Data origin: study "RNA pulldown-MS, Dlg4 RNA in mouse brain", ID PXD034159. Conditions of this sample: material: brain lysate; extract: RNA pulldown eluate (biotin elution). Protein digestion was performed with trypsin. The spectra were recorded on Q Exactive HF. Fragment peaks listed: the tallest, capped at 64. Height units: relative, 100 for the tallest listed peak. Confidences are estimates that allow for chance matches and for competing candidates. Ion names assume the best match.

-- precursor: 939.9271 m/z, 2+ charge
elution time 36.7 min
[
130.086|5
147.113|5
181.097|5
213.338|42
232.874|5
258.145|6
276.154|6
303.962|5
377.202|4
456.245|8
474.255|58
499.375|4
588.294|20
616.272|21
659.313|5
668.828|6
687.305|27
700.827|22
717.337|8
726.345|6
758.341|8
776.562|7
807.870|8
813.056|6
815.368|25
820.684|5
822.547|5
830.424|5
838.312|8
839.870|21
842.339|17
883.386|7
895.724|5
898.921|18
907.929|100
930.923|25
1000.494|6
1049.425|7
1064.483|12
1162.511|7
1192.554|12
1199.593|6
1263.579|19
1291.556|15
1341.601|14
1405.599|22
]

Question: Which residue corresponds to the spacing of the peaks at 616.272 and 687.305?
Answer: The spacing comes out at 71.033. That corresponds to alanine (A), residue mass 71.037.

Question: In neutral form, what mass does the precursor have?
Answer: 1877.840 Da, which is the difference m/z − 1.00728 multiplied by 2.

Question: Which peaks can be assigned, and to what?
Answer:
y1 147.11
y2 276.15
y3 377.20
y4 474.26
y5 588.29
y6 717.34
y7 830.42
y9 1064.48
y10 1192.55
y11 1263.58
y12++ 700.83
y13++ 758.34
y14++ 839.87
y15++ 883.39
b5 616.27
b6 687.31
b7 815.37
b9 1049.43
b10 1162.51
b11 1291.56
b12 1405.60
y1-NH3 130.09
y2-H2O 258.15
y4-H2O 456.25
y9-CH4SO 1000.49
y11-CH4SO 1199.59
y12-CH4SO++ 668.83
y13-CH4SO++ 726.35
y14-CH4SO++ 807.87
b12-CH4SO 1341.60
a6 659.31
parent-CH4SO++ 907.93
parent-H2O++ 930.92

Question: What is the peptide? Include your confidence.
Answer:
  LSYDHAQSM[Oxidation]IENPTEK, probability 99%

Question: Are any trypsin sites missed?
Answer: None.